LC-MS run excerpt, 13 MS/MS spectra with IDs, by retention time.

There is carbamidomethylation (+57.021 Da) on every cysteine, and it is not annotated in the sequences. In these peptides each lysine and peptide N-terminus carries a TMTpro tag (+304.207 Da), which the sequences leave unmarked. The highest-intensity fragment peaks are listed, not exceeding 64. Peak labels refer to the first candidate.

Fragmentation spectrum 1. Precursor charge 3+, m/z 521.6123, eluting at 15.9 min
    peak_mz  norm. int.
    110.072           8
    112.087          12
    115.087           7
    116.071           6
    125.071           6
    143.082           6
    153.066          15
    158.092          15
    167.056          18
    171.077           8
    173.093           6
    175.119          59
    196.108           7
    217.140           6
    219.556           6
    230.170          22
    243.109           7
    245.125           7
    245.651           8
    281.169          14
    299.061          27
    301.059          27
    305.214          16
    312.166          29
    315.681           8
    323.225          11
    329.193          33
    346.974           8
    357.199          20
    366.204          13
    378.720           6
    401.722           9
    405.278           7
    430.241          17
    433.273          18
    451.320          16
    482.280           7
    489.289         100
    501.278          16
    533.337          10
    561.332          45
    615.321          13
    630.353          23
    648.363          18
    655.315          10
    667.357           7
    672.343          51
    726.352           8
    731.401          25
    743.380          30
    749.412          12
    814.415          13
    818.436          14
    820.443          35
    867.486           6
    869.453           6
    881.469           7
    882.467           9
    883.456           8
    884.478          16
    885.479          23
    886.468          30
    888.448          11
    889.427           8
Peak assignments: {"y1 +R": 175.119, "y3 +PG": 329.193, "y4 +T": 430.241, "y5 +A": 501.278, "y6 +N": 615.321, "y7 +G": 672.343, "y8 +A": 743.380, "y9 +A": 814.415, "b1 +Q": 433.273, "b3 +GA": 561.332, "b4 +S": 648.363, "b5 +T": 749.412, "b6 +A": 820.443, "y1-17": 158.092, "y3-17": 312.166, "y7-17": 655.315, "y8-17": 726.352, "b4-18": 630.353, "b5-18": 731.401, "a1": 405.278, "a3": 533.337, "int(AA-28)": 115.087, "int(AA)": 143.082, "int(TA)": 173.093, "int(AGN)": 243.109, "imm R-17": 112.087, "intact tag": 305.214}
Call: QGASTAAGNATPGR (almost certain)
PTMs: only the fixed ones | Chemical formula: C57[13C]7H108N20[15N]2O23 | Bond coverage: 11 of 13 | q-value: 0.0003

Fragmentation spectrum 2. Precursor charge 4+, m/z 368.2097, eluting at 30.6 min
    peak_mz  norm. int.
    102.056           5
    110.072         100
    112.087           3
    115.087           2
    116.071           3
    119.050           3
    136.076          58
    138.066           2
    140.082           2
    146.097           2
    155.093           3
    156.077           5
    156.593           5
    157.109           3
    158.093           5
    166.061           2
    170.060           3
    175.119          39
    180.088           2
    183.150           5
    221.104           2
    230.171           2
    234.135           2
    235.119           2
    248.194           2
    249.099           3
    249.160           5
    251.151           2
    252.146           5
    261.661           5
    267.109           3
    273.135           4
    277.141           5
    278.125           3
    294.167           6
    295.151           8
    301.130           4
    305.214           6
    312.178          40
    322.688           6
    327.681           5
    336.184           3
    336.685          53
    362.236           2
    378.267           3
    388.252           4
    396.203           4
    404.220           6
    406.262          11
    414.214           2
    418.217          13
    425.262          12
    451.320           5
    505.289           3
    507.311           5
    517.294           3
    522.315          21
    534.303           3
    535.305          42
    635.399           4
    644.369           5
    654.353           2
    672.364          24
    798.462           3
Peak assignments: {"y1 +R": 175.119, "y2 +H": 312.178, "y2(2+)": 156.593, "y3 +I": 425.262, "y4 +P": 522.315, "y4(2+)": 261.661, "y5 +L": 635.399, "y6 +Y": 798.462, "b1 +T": 406.262, "b2 +E": 535.305, "b3 +H": 672.364, "b3(2+)": 336.685, "b4(2+) +Y": 418.217, "y1-18": 157.109, "y1-17": 158.093, "y2-18": 294.167, "y2-17": 295.151, "y4-17": 505.289, "b2-18": 517.294, "b3-18": 654.353, "b3-18(2+)": 327.681, "a1": 378.267, "a2": 507.311, "a3": 644.369, "int(EH-18)": 249.099, "int(IH)": 251.151, "int(EH)": 267.109, "int(HY-28)": 273.135, "int(HY)": 301.130, "int(HYL)": 414.214, "imm E": 102.056, "imm H": 110.072, "imm R-17": 112.087, "imm Y": 136.076, "intact tag": 305.214}
Call: TEHYLPIHR (almost certain)
PTMs: only the fixed ones | Chemical formula: C61[13C]7H105N17[15N]2O17 | Bond coverage: 8 of 8 | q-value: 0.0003

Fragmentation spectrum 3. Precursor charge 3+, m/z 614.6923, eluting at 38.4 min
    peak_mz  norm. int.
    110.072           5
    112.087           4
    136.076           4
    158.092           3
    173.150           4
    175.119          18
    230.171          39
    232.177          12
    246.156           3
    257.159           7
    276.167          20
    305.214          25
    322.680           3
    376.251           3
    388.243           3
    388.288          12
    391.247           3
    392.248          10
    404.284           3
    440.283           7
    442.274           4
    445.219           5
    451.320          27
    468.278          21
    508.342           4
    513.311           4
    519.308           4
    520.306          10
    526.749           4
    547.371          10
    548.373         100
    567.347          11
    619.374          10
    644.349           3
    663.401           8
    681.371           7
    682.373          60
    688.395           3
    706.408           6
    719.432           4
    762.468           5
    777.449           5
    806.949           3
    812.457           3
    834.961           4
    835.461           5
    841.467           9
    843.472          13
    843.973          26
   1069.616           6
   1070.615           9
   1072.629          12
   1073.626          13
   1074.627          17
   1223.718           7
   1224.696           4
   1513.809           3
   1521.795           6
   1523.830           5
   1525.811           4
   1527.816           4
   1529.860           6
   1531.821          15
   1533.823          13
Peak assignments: {"y1 +R": 175.119, "y2 +T": 276.167, "b1 +S": 392.248, "b3 +GA": 520.306, "b4 +V": 619.374, "b5 +S": 706.408, "b6 +A": 777.449, "b9(2+) +VEK": 719.432, "y1-17": 158.092, "b5-18": 688.395, "imm R-17": 112.087, "intact tag": 305.214}
Call: SGAVSAVEKETR (highly likely)
PTMs: only the fixed ones | Chemical formula: C66[13C]14H138N18[15N]4O26 | Bond coverage: 8 of 11 | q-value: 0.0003

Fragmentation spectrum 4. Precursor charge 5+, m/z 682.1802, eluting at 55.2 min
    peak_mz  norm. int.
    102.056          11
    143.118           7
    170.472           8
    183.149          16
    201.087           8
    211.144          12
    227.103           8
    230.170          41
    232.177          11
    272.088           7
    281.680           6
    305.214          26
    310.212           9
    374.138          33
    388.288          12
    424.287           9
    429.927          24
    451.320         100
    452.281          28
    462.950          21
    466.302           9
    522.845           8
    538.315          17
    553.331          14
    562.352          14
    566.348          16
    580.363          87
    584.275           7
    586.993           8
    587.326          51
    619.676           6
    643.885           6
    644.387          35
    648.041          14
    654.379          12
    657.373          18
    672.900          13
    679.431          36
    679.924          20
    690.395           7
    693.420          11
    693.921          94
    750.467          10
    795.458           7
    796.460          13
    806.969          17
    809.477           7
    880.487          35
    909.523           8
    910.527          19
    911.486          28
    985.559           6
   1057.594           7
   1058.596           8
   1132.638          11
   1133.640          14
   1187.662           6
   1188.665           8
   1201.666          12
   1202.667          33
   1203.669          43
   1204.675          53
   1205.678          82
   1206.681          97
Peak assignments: {"y1 +K": 451.320, "y2 +E": 580.363, "y3 +V": 679.431, "y4 +A": 750.467, "b3(2+) +GHK": 466.302, "b4(2+) +I": 522.845, "b6(2+) +EN": 644.387, "b6(3+)": 429.927, "b7(2+) +V": 693.921, "b7(3+)": 462.950, "b9(2+) +PE": 806.969, "b9(3+)": 538.315, "b10(2+) +M(+15.99)": 880.487, "b10(3+)": 587.326, "b11(3+) +P": 619.676, "b12(2+) +L": 985.559, "b12(3+)": 657.373, "b13(3+) +V": 690.395, "y2-18": 562.352, "y2-18(2+)": 281.680, "int(PL-28)": 183.149, "int(AE)": 201.087, "int(PL)": 211.144, "int(PE)": 227.103, "int(PLV)": 310.212, "int(PEM(+15.99))": 374.138, "int(PEM(+15.99)PL)": 584.275, "imm E": 102.056, "intact tag": 305.214}
Call: GHKIENVPEM(+15.99)PLVVSDSAEAVEK (almost certain)
PTMs: oxidation on M10 | Chemical formula: C131[13C]21H251N31[15N]6O47S | Bond coverage: 13 of 22 | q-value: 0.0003

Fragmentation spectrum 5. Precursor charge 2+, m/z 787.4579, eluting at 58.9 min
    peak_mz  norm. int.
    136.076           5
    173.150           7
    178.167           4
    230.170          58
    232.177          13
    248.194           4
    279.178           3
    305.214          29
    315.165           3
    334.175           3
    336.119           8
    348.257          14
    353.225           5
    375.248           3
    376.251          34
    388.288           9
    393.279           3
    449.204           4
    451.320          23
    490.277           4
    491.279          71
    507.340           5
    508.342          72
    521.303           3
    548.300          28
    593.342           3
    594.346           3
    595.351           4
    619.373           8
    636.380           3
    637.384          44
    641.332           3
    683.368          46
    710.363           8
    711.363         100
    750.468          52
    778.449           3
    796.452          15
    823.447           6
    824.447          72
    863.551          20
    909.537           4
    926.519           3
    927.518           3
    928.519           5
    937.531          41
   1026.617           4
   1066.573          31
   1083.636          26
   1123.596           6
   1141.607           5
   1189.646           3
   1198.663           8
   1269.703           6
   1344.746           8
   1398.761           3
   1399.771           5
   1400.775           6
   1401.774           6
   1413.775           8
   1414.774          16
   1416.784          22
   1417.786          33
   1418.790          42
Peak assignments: {"y1 +K": 451.320, "y2 +G": 508.342, "y3 +E": 637.384, "y4 +L": 750.468, "y5 +I": 863.551, "y6 +Y": 1026.617, "y7 +G": 1083.636, "y8 +D": 1198.663, "b1 +A": 376.251, "b2 +D": 491.279, "b3 +G": 548.300, "b4 +Y": 711.363, "b5 +I": 824.447, "b6 +L": 937.531, "b7 +E": 1066.573, "b8 +G": 1123.596, "y3-18": 619.373, "a1": 348.257, "a4": 683.368, "a5": 796.452, "a6": 909.537, "p-18(2+)": 778.449, "int(GYI)": 334.175, "int(DGY)": 336.119, "int(DGYI)": 449.204, "imm Y": 136.076, "intact tag": 305.214}
Call: ADGYILEGK (almost certain)
PTMs: only the fixed ones | Chemical formula: C59[13C]14H118N12[15N]4O21 | Bond coverage: 8 of 8 | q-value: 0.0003

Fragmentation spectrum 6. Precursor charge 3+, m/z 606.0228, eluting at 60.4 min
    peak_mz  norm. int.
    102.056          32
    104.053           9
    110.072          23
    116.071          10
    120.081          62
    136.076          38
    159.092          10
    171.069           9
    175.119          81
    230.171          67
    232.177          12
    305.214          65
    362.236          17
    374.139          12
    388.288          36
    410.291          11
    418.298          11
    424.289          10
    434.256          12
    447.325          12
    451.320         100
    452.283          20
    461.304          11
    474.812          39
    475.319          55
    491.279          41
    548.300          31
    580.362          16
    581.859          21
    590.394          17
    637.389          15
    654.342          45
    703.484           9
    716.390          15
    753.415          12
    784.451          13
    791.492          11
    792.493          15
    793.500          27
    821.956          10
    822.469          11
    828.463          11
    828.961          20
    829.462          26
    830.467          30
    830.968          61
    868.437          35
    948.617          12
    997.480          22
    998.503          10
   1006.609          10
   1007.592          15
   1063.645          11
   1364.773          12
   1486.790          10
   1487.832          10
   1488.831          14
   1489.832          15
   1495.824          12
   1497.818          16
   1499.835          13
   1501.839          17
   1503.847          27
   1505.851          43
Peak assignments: {"y1 +R": 175.119, "y4(2+) +VIK": 410.291, "y5 +E": 948.617, "y5(2+)": 474.812, "y6 +D": 1063.645, "y7(2+) +V": 581.859, "y9 +SD": 1364.773, "b1 +F": 452.283, "b3 +SD": 654.342, "b4 +V": 753.415, "b5 +D": 868.437, "b6 +E": 997.480, "y2-17": 590.394, "y3-17": 703.484, "a1": 424.289, "imm E": 102.056, "imm F": 120.081, "intact tag": 305.214}
Call: FSDVDEVIKR (almost certain)
PTMs: only the fixed ones | Chemical formula: C69[13C]14H136N16[15N]4O24 | Bond coverage: 6 of 9 | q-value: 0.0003

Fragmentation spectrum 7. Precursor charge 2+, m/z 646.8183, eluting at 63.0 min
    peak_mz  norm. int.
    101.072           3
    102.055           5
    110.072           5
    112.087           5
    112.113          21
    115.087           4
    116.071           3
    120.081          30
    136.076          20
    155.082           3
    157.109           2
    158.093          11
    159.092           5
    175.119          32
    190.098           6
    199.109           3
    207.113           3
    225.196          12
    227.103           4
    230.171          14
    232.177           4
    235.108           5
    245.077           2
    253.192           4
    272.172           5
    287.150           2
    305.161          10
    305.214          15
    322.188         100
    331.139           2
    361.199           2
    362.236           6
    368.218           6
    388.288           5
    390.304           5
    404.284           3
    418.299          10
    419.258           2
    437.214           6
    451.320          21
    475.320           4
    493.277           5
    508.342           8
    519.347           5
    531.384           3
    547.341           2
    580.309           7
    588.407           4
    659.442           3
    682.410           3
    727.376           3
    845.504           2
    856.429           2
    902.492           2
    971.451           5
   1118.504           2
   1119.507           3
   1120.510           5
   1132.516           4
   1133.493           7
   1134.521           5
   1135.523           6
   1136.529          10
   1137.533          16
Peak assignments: {"y1 +R": 175.119, "y2 +F": 322.188, "y3 +D": 437.214, "b1 +G": 362.236, "b2 +M": 493.277, "b3 +S": 580.309, "b4 +F": 727.376, "b6 +ED": 971.451, "y1-18": 157.109, "y1-17": 158.093, "y2-17": 305.161, "int(SF-28)": 207.113, "int(SF)": 235.108, "int(ED)": 245.077, "imm E": 102.055, "imm R-17": 112.087, "imm F": 120.081, "intact tag": 305.214}
Call: GMSFEDFR (almost certain)
PTMs: only the fixed ones | Chemical formula: C51[13C]7H86N12[15N]2O17S | Bond coverage: 7 of 7 | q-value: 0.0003

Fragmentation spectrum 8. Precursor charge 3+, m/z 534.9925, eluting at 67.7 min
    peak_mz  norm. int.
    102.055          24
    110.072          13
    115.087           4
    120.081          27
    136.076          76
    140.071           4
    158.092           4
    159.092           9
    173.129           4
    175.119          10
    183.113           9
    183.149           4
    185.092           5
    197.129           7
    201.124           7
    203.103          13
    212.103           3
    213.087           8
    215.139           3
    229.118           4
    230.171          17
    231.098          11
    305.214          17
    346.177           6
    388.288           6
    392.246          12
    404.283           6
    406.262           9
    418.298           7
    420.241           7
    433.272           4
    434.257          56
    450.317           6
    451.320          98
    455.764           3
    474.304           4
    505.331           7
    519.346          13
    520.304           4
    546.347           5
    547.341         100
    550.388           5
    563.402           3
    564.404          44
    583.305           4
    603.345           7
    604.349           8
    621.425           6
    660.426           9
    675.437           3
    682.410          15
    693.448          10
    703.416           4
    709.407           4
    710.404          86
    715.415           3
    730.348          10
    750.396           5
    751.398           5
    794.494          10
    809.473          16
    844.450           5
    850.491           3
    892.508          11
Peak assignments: {"y1 +K": 451.320, "y2 +L": 564.404, "y3 +E": 693.448, "y4 +T": 794.494, "b1 +E": 434.257, "b2 +I": 547.341, "b3 +Y": 710.404, "b4 +V": 809.473, "y3-18": 675.437, "y6-17(2+)": 520.304, "b5-18": 892.508, "a1": 406.262, "a2": 519.346, "a3": 682.410, "int(VT-28)": 173.129, "int(VT-18)": 183.113, "int(VT)": 201.124, "int(TE-28)": 203.103, "int(TE-18)": 213.087, "int(TE)": 231.098, "imm E": 102.055, "imm Y": 136.076, "intact tag": 305.214}
Call: EIYVTELK (almost certain)
PTMs: only the fixed ones | Chemical formula: C62[13C]14H125N11[15N]4O21 | Bond coverage: 7 of 7 | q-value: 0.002

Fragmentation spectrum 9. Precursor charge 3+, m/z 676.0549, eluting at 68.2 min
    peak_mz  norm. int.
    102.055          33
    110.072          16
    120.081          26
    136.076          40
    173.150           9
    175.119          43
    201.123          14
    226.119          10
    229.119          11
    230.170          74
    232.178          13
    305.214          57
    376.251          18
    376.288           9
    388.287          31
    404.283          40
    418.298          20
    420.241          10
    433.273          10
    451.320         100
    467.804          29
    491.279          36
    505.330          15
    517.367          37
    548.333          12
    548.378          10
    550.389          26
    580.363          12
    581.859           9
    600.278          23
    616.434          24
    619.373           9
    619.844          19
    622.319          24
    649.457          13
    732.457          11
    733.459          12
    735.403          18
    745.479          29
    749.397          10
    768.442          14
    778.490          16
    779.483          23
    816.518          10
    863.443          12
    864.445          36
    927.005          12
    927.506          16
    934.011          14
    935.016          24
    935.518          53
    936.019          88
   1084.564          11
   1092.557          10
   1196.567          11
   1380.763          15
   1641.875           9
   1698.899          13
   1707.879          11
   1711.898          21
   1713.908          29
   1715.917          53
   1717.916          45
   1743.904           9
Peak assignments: {"y1 +K": 451.320, "y2 +V": 550.389, "y3 +V": 649.457, "y5(2+) +RE": 467.804, "y7(2+) +LD": 581.859, "y10(2+) +MLE": 768.442, "b1 +A": 376.251, "b2 +D": 491.279, "b3 +M": 622.319, "b4 +L": 735.403, "b5 +E": 864.445, "b7 +LD": 1092.557, "imm E": 102.055, "intact tag": 305.214}
Call: ADMLELDREVVK (almost certain)
PTMs: only the fixed ones | Chemical formula: C76[13C]14H154N18[15N]4O27S | Bond coverage: 9 of 11 | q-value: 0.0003

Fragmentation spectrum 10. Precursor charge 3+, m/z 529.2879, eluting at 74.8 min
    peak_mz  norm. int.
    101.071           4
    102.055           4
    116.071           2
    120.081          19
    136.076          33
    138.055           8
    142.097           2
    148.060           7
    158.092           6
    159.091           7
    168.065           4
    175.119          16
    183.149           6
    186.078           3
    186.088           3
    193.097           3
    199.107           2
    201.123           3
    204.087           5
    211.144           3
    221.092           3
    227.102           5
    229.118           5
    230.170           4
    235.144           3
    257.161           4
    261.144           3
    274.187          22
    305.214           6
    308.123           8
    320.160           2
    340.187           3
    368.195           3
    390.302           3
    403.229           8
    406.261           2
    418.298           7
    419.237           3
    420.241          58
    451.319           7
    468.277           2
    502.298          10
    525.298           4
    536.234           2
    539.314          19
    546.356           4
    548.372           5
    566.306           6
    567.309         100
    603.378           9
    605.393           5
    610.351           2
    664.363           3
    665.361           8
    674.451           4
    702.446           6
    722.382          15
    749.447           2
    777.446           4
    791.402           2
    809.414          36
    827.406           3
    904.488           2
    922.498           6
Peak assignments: {"y1 +R": 175.119, "y2 +V": 274.187, "y3 +E": 403.229, "y4 +V": 502.298, "y5 +Y": 665.361, "y6 +G": 722.382, "y7 +S": 809.414, "y8 +L": 922.498, "b1 +D": 420.241, "b2 +F": 567.309, "b3 +P": 664.363, "b4 +L": 777.446, "y1-17": 158.092, "y2-17": 257.161, "y7-18": 791.402, "y8-18": 904.488, "a2": 539.314, "a4": 749.447, "int(PL-28)": 183.149, "int(GY-28)": 193.097, "int(LS)": 201.123, "int(PL)": 211.144, "int(GY)": 221.092, "int(VE)": 229.118, "int(SGY)": 308.123, "int(GYV)": 320.160, "imm E": 102.055, "imm F": 120.081, "imm Y": 136.076, "intact tag": 305.214}
Call: DFPLSGYVEVR (almost certain)
PTMs: only the fixed ones | Chemical formula: C67[13C]7H113N15[15N]2O21 | Bond coverage: 10 of 10 | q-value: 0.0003 | Source protein: NADH dehydrogenase [ubiquinone] iron-sulfur protein 3 (NAD9, Q95748) | Species: Arabidopsis thaliana

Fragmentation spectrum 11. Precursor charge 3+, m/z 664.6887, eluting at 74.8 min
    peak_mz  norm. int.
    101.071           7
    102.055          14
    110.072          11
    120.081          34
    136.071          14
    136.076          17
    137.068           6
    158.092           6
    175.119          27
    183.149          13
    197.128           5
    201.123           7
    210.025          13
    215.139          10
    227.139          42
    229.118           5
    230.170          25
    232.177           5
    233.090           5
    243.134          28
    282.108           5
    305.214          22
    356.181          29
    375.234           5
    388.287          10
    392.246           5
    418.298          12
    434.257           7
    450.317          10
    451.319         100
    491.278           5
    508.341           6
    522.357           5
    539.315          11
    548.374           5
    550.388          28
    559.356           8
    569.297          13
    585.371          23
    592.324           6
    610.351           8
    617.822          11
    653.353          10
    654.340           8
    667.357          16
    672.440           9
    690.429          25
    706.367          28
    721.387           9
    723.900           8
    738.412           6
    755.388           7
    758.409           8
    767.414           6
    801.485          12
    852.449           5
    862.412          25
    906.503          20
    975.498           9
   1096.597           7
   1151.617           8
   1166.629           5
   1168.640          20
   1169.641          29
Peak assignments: {"y1 +R": 175.119, "y3 +SL": 375.234, "y5 +AL": 559.356, "y6 +L": 672.440, "y7 +E": 801.485, "b1 +E": 434.257, "b2 +G": 491.278, "b3 +T": 592.324, "b4 +N": 706.367, "y1-17": 158.092, "imm E": 102.055, "intact tag": 305.214}
Call: EGTNPSDSVELALSLR (highly likely)
PTMs: only the fixed ones | Chemical formula: C78[13C]7H143N21[15N]2O31 | Bond coverage: 9 of 15 | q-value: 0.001

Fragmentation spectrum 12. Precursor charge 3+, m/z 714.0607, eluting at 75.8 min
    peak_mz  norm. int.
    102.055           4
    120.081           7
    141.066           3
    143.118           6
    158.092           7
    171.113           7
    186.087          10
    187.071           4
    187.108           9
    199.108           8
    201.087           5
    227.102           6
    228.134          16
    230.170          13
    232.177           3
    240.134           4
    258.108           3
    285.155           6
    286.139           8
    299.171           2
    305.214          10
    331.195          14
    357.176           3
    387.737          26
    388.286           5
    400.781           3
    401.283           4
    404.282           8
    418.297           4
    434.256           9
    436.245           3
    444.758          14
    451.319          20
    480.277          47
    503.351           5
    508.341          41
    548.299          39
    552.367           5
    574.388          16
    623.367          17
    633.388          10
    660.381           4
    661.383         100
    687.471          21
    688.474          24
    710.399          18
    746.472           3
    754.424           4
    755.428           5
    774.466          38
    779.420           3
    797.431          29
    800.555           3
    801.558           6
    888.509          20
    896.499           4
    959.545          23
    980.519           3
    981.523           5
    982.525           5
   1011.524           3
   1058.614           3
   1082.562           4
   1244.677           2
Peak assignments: {"y1 +K": 451.319, "y2 +G": 508.341, "y3 +D": 623.367, "y4 +S": 710.399, "y5 +S": 797.431, "y6 +V": 896.499, "y7 +D": 1011.524, "y8 +A": 1082.562, "b1 +E": 434.256, "b2 +N": 548.299, "b3 +L": 661.383, "b4 +L": 774.466, "b5 +N": 888.509, "b6 +A": 959.545, "b7 +V": 1058.614, "b9 +AD": 1244.677, "y5-18": 779.420, "a3": 633.388, "a4": 746.472, "int(AV-28)": 143.118, "int(NA-28)": 158.092, "int(AV)": 171.113, "int(NA)": 186.087, "int(AD)": 187.071, "int(VS)": 187.108, "int(NL)": 228.134, "int(NAV)": 285.155, "int(VAD)": 286.139, "int(LNA)": 299.171, "int(AVAD)": 357.176, "imm E": 102.055, "intact tag": 305.214}
Call: ENLLNAVADVSSDGK (almost certain)
PTMs: only the fixed ones | Chemical formula: C79[13C]14H156N20[15N]4O32 | Bond coverage: 14 of 14 | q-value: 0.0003

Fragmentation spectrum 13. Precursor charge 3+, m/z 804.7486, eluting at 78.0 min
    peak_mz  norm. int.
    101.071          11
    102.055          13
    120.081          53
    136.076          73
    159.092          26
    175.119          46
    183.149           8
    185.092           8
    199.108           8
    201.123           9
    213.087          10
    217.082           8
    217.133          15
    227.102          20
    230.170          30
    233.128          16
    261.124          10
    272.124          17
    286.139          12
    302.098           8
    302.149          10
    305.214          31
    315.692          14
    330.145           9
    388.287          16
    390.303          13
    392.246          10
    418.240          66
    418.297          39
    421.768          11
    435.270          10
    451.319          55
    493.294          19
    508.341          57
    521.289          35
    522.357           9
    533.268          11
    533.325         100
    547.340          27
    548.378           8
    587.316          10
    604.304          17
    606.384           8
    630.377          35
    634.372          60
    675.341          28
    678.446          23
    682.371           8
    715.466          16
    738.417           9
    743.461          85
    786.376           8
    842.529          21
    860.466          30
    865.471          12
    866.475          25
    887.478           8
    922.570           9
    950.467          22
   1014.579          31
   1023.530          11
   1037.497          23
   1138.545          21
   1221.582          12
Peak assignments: {"y1 +R": 175.119, "y4 +SGV": 418.240, "y5 +D": 533.268, "y6 +A": 604.304, "y7 +A": 675.341, "y9 +FQ": 950.467, "y10 +S": 1037.497, "y11 +T": 1138.545, "b1 +I": 418.297, "b2 +D": 533.325, "b3 +P": 630.377, "b4 +L": 743.461, "b5 +V": 842.529, "b7 +GD": 1014.579, "y8-17": 786.376, "y12-64": 1221.582, "a1": 390.303, "a4": 715.466, "int(DP-28)": 185.092, "int(DP)": 213.087, "int(VGD)": 272.124, "int(GDL)": 286.139, "imm Q": 101.071, "imm F": 120.081, "intact tag": 305.214}
Call: IDPLVGDLM(+15.99)TSFQAADSGVR (almost certain)
PTMs: oxidation on M9 | Chemical formula: C98[13C]7H171N25[15N]2O35S | Bond coverage: 14 of 19 | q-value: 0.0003

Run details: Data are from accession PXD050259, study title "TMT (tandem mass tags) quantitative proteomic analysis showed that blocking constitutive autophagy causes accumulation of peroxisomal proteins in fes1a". Derived from Arabidopsis thaliana. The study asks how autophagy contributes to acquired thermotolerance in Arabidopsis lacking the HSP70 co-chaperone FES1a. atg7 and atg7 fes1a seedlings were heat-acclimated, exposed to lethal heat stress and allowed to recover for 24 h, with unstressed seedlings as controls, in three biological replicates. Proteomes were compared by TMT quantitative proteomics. The sample: material: seedlings; medium: MS solid medium. The sample was digested using trypsin. Which instrument and fragmentation? Q Exactive HF and HCD.